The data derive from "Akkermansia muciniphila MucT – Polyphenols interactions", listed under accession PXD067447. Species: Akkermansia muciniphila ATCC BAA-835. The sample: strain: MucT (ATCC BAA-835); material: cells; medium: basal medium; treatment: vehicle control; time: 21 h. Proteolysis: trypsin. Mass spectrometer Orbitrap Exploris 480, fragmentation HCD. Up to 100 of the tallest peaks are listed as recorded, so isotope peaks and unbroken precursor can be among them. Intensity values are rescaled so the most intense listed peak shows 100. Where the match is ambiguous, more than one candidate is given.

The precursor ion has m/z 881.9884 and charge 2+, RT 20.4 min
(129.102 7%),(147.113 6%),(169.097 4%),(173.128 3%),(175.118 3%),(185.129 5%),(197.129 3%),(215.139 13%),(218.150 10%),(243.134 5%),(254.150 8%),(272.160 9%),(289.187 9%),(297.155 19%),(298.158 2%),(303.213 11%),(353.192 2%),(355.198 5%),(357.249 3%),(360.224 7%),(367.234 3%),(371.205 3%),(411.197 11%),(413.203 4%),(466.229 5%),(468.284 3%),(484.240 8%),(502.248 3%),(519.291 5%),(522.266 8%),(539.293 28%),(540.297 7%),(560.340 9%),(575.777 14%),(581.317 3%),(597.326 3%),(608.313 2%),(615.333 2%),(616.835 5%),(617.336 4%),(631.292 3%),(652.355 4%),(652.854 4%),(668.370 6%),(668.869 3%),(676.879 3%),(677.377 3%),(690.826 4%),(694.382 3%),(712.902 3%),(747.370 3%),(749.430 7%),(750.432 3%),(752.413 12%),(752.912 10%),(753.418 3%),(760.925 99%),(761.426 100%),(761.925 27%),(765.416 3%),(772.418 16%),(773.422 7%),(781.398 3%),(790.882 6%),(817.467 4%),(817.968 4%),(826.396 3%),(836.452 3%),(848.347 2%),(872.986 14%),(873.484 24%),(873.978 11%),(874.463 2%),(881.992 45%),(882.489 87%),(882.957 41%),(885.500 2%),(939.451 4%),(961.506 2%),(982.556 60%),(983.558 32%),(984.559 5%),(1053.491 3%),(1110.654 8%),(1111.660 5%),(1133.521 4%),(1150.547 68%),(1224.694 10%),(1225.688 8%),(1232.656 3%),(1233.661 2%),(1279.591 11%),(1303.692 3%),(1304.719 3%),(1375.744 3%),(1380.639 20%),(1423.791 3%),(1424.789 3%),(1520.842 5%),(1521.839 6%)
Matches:
* EIPAQNKPLPDSLAAAK: secure, 99%
Mass error: -0.1 ppm | Intensity explained: 70% | Bond coverage: 14 of 16 | Organism: Akkermansia muciniphila | Order not shown by the fragments: P10-D11, S12-L13
Peaks accounted for: y15++ iso1 (761.426), y15++ (760.925), precursor++ iso1 (882.489), y10 (982.556), precursor++ (881.992), y10 iso1 (983.558), int PAQNK (539.293), y15++ iso2 (761.925), precursor-H2O++ iso1 (873.484), int PAQ (297.155), y8 (772.418), precursor-H2O++ (872.986), a2 (215.139), y15-NH3++ (752.413), int PAQN (411.197), y12 (1224.694), y2 (218.150), y15-NH3++ iso1 (752.912), y3-NH3 (272.160), y3 (289.187), y6 (560.340), y11 (1110.654), int PDSLA (484.240), y12 iso1 (1225.688), y4 (360.224), y1-H2O (129.102), int PAQNK iso1 (540.297), y8 iso1 (773.422), y13-NH3++ (668.370), y1 (147.113), y15 iso1 (1521.839), b2 (243.134), y11 iso1 (1111.660), y10 iso2 (984.559), y15 (1520.842), y16++ iso1 (817.968), y16++ (817.467), int PA (169.097), int LPDS (413.203), y13++ (676.879), int QNK (371.205), y14 iso1 (1424.789), y15-NH3++ iso2 (753.418), y14 (1423.791), y13-NH3++ iso1 (668.869), y13++ iso1 (677.377), int PAQ iso1 (298.158), y9 (885.500)
Likely co-fragmented peptide: IASITEPNGTFDTDKR, charge 2, m/z 882.94; its peaks: y1 (175.118), b2 (185.129), y2 (303.213), y4 (519.291), b6 (615.333), y8 (939.451), y9 (1053.491), y10 (1150.547), y11 (1279.591), y12 (1380.639)